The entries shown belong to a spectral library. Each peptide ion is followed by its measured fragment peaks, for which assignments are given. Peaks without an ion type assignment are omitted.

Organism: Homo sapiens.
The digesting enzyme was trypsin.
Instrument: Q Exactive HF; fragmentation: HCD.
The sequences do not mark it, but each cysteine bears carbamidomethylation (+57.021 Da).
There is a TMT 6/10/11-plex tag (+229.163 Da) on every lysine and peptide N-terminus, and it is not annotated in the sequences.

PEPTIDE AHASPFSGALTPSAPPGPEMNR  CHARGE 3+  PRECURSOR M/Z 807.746
110.07 18 imm(H)
175.12 11 y1+
230.17 54 cleaved tag
289.67 13 b4-H2O++
298.67 24 b4++
301.21 29 b1+
347.20 23 b5++
389.18 12 PFSG internal
400.69 19 y7++
420.20 12 y3+
420.73 24 b6++
438.27 35 b2+
449.22 31 y8++
455.24 18 b7-H2O++
483.75 70 b8-H2O++
492.76 39 b8++
509.30 47 b3+
528.28 21 b9++
568.34 12 a4+
578.33 26 b4-H2O+
596.34 100 b4+
646.30 14 y5+
703.32 25 y6+
800.37 48 y7+
880.40 22 y8-NH3+
897.43 65 y8+
984.51 12 b8+
1055.49 12 y10+
1055.55 18 b9+
1152.55 75 y11+
Probability: 99%

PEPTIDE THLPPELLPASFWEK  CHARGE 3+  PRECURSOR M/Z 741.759
110.07 30 imm(H)
120.08 45 imm(F)
141.10 16 PA-CO internal
159.09 16 imm(W)
169.10 20 PA internal
195.11 18 PP internal
227.10 9 PE internal
230.17 77 cleaved tag
238.12 12 PAS-H2O internal
256.13 13 PAS internal
291.18 8 b3++
324.16 31 PPE internal
331.22 15 b1+
339.71 17 b4++
340.19 10 PEL internal
376.28 55 y1+
437.24 17 LPPE internal
440.28 10 a2+
452.76 21 b6++
468.28 73 b2+
505.32 30 y2+
509.30 8 b7++
553.37 23 a3+
581.36 100 b3+
691.40 29 y3+
838.47 10 y4+
904.51 11 b6+
925.50 15 y5+
996.53 8 y6+
1093.59 21 y7+
Probability: 99%

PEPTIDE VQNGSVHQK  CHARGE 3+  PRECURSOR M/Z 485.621
110.07 100 imm(H)
230.17 52 cleaved tag
266.12 6 HQ internal
301.24 10 a1+
321.20 15 y3++
329.24 20 b1+
376.28 42 y1+
457.30 21 b2+
487.31 18 y2-NH3+
504.33 50 y2+
571.34 10 b3+
600.37 3 a4+
628.36 23 b4+
641.39 16 y3+
687.40 28 a5+
697.38 14 b5-H2O+
698.37 3 b5-NH3+
715.39 51 b5+
740.46 3 y4+
786.47 13 a6+
796.45 4 b6-H2O+
814.46 12 b6+
Probability: 99%

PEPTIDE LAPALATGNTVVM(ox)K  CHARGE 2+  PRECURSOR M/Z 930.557
230.17 100 cleaved tag
282.18 5 PAL internal
315.26 30 a1+
343.25 56 b1+
353.22 5 APAL internal
376.28 18 y1+
386.30 11 a2+
414.29 40 b2+
459.31 22 y2-CH4SO+
554.39 7 a4+
558.38 17 y3-CH4SO+
582.38 14 b4+
657.45 7 y4-CH4SO+
667.47 6 a5+
695.47 13 b5+
758.50 4 y5-CH4SO+
766.50 9 b6+
867.55 4 b7+
898.56 5 precursor-CH4SO++
1030.61 5 y8-CH4SO+
1139.66 4 b10+
1382.82 10 y12-CH4SO+
Probability: 99%

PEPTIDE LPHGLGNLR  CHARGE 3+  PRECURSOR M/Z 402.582
110.07 72 imm(H)
112.09 4 imm(R-NH3)
143.12 9 GL-CO internal
158.09 12 y1-NH3+
171.11 6 GL internal
172.07 7 GN internal
175.12 26 y1+
200.14 3 NL-CO internal
207.12 5 PH-CO internal
228.13 4 NL internal
230.17 48 cleaved tag
235.12 4 PH internal
271.18 7 y2-NH3+
285.16 5 LGN internal
288.20 3 y2+
289.19 15 b3++
315.26 24 a1+
317.70 11 b4++
343.25 100 b1+
385.22 3 y3-NH3+
440.31 24 b2+
442.24 3 y4-NH3+
459.27 18 y4+
572.35 8 y5+
629.37 34 y6+
766.43 3 y7+
Probability: 99%